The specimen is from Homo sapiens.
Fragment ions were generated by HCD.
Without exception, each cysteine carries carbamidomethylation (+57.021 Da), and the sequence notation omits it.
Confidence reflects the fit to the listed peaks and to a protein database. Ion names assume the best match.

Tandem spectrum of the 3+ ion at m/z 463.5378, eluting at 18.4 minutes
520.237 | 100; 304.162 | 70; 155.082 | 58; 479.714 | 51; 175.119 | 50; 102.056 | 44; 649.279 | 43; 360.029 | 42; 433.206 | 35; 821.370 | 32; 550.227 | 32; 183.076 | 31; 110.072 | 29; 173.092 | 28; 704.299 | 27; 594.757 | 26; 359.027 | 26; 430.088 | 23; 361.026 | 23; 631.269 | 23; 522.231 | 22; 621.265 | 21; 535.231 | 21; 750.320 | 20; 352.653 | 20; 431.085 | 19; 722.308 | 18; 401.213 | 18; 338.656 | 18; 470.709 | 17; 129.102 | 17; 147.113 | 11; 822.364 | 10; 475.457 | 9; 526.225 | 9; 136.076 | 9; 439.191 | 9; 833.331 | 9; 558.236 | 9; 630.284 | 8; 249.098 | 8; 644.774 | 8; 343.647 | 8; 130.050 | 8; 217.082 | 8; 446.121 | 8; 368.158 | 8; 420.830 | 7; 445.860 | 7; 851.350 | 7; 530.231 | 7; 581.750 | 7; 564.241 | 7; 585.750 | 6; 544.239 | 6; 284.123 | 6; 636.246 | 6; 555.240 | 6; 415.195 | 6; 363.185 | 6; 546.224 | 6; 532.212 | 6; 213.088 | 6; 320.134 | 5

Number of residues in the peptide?
The peptide has 12 residues.

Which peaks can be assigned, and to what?
175.119 = y1 +R, 304.162 = y2 +E, 433.206 = y3 +E, 520.237 = y4 +S, 649.279 = y5 +E, 750.320 = y6 +T, 821.370 = y7 +A, 479.714 = y8^2 +H, 544.239 = y9^2 +E, 594.757 = y10^2 +T, 630.284 = y11^2 +A, 320.134 = b6^2, 415.195 = y3-H2O, 631.269 = y5-H2O, 470.709 = y8-H2O^2, 535.231 = y9-H2O^2, 585.750 = y10-H2O^2, 183.076 = b2-H2O, 284.123 = b3-H2O, 550.227 = b5-H2O, 621.265 = b6-H2O, 722.308 = b7-H2O, 851.350 = b8-H2O, 102.056 = a1, 173.092 = a2, 217.082 = int. ES, 368.158 = int. TEH, 439.191 = int. ATEH, 110.072 = immonium H

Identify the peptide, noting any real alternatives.
EATEHATESEER
Chance of being right: 99%

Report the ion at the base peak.
Peak m/z 520.237 -> y4: the last 4 residues (SEER), charge 1+.